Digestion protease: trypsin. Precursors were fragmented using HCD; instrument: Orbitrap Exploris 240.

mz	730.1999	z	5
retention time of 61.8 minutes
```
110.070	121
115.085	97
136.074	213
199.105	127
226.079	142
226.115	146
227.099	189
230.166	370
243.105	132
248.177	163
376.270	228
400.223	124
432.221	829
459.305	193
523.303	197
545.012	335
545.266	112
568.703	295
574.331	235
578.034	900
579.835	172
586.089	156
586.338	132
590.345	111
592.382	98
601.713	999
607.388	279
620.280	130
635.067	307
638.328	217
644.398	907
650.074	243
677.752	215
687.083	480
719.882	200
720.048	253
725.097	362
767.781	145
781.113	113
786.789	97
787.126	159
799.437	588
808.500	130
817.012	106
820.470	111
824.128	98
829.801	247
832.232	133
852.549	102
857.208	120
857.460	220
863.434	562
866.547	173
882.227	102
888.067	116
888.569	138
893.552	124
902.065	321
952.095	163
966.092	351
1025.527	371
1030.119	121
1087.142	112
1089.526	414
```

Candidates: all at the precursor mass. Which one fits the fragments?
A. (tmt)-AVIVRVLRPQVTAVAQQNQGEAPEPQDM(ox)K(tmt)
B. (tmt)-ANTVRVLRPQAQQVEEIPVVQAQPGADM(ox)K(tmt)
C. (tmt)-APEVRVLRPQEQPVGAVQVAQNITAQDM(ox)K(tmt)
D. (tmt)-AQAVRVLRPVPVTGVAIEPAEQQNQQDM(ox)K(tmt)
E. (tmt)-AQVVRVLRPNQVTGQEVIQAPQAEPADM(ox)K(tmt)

Option A: (tmt)-AVIVRVLRPQVTAVAQQNQGEAPEPQDM(ox)K(tmt). Number of matched b and y ions: 22 for A, 6 for B, 3 for C, 3 for D and 3 for E.

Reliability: 99%
Explained peaks: 199.105 [internal-PE-CO]; 226.115 [internal-PQ]; 227.099 [internal-PE]; 230.166 [intact tag]; 243.105 [internal-QN]; 376.270 [y1]; 400.223 [y5-CH4SO++]; 432.221 [y5++]; 459.305 [y2-CH4SO]; 523.303 [y2]; 545.012 [b13+++]; 545.266 [y7++]; 574.331 [y3-CH4SO]; 578.034 [b14+++]; 601.713 [b15+++]; 638.328 [y3]; 644.398 [b16+++]; 687.083 [b17+++]; 725.097 [b18+++]; 767.781 [b19+++]; 786.789 [b20+++]; 787.126 [b20+++ iso1]; 799.437 [y5-CH4SO]; 808.500 [b13-NH3++]; 817.012 [b13++]; 829.801 [b21+++]; 863.434 [y5]; 866.547 [b14++]; 893.552 [b15-NH3++]; 902.065 [b15++]; 966.092 [b16++]; 1025.527 [y7-CH4SO]; 1030.119 [b17++]; 1087.142 [b18++]; 1089.526 [y7]